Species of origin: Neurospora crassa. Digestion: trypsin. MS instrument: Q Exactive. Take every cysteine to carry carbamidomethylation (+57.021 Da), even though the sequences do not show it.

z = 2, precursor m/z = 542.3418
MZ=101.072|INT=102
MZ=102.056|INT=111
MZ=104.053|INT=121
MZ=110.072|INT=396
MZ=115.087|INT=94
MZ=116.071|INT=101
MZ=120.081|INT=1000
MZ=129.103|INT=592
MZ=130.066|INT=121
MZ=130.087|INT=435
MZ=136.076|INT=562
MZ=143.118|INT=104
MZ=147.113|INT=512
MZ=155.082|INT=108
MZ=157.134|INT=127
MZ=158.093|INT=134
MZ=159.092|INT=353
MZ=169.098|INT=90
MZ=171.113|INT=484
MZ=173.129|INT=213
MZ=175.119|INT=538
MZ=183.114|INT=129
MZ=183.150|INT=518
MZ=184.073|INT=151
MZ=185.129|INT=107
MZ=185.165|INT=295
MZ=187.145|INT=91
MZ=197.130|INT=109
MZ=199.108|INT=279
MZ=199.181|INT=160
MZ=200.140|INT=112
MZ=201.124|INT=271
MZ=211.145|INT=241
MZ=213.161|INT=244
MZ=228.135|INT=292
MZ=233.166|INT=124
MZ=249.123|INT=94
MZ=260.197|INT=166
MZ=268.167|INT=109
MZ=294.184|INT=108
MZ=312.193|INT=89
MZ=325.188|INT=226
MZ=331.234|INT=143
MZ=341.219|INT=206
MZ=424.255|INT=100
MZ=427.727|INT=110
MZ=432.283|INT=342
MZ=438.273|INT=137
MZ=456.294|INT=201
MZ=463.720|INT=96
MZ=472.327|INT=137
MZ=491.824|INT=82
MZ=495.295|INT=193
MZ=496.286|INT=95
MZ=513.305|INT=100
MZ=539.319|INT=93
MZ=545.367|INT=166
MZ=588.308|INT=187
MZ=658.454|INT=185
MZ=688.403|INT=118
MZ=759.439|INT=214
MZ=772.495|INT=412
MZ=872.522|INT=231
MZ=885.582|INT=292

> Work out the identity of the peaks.
147.113	y1
260.197	y2
331.234	y3
432.283	y4
545.367	y5
658.454	y6
772.495	y7
885.582	y8
491.824	y9++
199.108	b2
312.193	b3
539.319	b5
129.103	y1-H2O
130.087	y1-NH3
294.184	b3-H2O
171.113	a2
325.188	internal-PLN
341.219	internal-LNL
438.273	internal-PLNL

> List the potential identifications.
TPLNLITAIK, probability 0.99

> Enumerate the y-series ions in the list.
y1, y2, y3, y4, y5, y6, y7, y8 and y9.

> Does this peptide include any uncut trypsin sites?
There are none.

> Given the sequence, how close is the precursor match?
We calculate m/z 542.3422, so the error is -0.8 ppm.